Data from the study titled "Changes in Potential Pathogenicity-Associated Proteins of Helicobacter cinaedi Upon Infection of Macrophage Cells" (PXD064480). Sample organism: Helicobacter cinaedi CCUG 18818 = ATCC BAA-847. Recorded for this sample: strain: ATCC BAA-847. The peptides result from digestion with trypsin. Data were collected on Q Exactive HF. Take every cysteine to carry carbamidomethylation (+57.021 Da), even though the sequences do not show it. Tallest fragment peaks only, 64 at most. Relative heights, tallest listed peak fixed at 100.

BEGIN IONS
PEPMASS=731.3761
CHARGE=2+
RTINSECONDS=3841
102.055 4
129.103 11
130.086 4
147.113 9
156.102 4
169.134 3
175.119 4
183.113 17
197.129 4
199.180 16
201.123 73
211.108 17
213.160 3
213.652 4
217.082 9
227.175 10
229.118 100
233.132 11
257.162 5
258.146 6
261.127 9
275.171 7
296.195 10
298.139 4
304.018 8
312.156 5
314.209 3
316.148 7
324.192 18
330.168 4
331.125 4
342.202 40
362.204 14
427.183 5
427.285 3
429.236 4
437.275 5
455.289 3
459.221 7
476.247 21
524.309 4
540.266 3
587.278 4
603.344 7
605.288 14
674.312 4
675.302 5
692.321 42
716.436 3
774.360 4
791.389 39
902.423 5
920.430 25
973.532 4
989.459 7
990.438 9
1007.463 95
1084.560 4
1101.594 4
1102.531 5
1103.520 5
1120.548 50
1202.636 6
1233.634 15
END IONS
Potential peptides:
#1 EVILSEVSENSQK | 0.99
Modifications: none
Precursor error: +1.2 ppm
Explained intensity: 86%
Taxon: Helicobacter cinaedi
Residues the ladder does not order: E1-V2
Fragment assignments: a1 (102.055) | y1-H2O (129.103) | y1-NH3 (130.086) | y1 (147.113) | IL-CO internal (199.180) | a2 (201.123) | b2-H2O (211.108) | VI internal (213.160) | SE internal (217.082) | IL internal (227.175) | b2 (229.118) | y2-H2O (257.162) | y2-NH3 (258.146) | y2 (275.171) | SEV-H2O internal (298.139) | LSE-H2O internal (312.156) | a3 (314.209) | SEV internal (316.148) | b3-H2O (324.192) | LSE internal (330.168) | SEN internal (331.125) | b3 (342.202) | y3 (362.204) | LSEV internal (429.236) | b4-H2O (437.275) | b4 (455.289) | y4-NH3 (459.221) | y4 (476.247) | b5-H2O (524.309) | y5-H2O (587.278) | y5 (605.288) | y6-H2O (674.312) | y6 (692.321) | y7-NH3 (774.360) | y7 (791.389) | y8-H2O (902.423) | y8 (920.430) | y9-H2O (989.459) | y9-NH3 (990.438) | y9 (1007.463) | y10-H2O (1102.531) | y10-NH3 (1103.520) | y10 (1120.548) | y11 (1233.634)